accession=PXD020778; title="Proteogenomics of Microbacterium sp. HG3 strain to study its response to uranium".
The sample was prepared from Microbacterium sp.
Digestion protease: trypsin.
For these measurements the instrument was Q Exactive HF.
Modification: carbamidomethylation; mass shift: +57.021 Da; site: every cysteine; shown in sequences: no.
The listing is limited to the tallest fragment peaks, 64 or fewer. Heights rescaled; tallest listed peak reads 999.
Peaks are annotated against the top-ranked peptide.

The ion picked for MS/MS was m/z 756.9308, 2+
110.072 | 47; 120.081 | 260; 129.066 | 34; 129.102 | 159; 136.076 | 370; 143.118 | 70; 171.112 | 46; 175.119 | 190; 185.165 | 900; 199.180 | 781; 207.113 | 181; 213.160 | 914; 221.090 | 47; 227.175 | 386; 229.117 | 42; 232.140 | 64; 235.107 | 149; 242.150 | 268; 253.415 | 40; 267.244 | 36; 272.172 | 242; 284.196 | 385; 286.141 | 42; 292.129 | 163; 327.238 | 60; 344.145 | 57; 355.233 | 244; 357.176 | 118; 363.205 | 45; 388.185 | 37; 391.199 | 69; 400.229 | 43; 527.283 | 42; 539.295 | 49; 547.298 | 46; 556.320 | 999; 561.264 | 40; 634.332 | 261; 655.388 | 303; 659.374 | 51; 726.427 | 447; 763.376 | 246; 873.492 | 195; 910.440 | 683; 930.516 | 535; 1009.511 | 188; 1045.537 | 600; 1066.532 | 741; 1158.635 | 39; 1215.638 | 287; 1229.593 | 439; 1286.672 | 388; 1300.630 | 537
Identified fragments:
175.119  y(1)
232.140  y(2)
556.320  y(5)
655.388  y(6)
726.427  y(7)
873.492  y(8)
930.516  y(9)
1045.537  y(10)
1158.635  y(11)
1215.638  y(12)
1286.672  y(13)
227.175  b(2)
355.233  b(4)
539.295  y(5)-NH3
199.180  a(2)
327.238  a(4)
129.066  int AG
143.118  int GL-CO
171.112  int GL
229.117  int LD
242.150  int IAG
286.141  int GLD
357.176  int AGLD
120.081  immonium F
Call: LIAGLDGFAVPVQGR
Match confidence: 99%
Modifications: none; Monoisotopic mass: 1511.8460 Da; Precursor error: +0.7 ppm; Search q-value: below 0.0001; Measured neutral mass: 1511.847 Da
Further peaks fit a co-eluting peptide: IVAYGVFESFQPR (2+), giving b(2) 213.160, y(2) 272.172, b(3) 284.196, y(3) 400.229, y(4) 547.298, y(5) 634.332, y(6) 763.376, y(7) 910.440, y(8) 1009.511, y(9) 1066.532, y(10) 1229.593, y(11) 1300.630